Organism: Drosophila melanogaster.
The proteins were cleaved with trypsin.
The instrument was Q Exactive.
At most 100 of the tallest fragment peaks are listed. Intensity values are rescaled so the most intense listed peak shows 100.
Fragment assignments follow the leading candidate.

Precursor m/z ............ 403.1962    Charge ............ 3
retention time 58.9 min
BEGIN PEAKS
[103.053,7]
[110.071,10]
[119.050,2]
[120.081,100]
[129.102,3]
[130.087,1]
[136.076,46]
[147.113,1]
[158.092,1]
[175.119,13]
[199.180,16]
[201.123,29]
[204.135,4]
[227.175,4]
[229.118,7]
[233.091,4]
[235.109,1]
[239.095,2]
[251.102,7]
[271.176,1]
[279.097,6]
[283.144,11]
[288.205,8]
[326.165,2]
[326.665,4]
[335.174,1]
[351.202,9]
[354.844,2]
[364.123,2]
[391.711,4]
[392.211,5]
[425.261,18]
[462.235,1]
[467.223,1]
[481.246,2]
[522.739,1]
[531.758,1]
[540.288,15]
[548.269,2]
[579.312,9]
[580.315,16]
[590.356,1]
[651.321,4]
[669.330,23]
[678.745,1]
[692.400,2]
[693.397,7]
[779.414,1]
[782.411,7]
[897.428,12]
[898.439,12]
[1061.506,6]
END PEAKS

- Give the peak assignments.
  110.071  imm. H
120.081  imm. F
136.076  imm. Y
158.092  y1-NH3+
175.119  y1+
201.123  internal DL-CO
229.118  internal DL
251.102  internal YD-CO
271.176  y2-NH3+
279.097  internal YD
283.144  a2+
288.205  y2+
326.165  y5-H2O++
335.174  y5++
391.711  y6++
425.261  y3+
540.288  y4+
651.321  y5-H2O+
669.330  y5+
782.411  y6+
897.428  y7+
898.439  y7+ isotope

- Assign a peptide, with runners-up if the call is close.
  * FYDLEDHLR (prob. 99%)

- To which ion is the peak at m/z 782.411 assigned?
  Ion: y6+. m/z: 782.411. Corresponds to the last 6 residues (LEDHLR), charge 1+.

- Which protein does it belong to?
  Cilia- and flagella-associated protein 43 (Dmel\CG17687, Q9VU57), residues 818 to 826.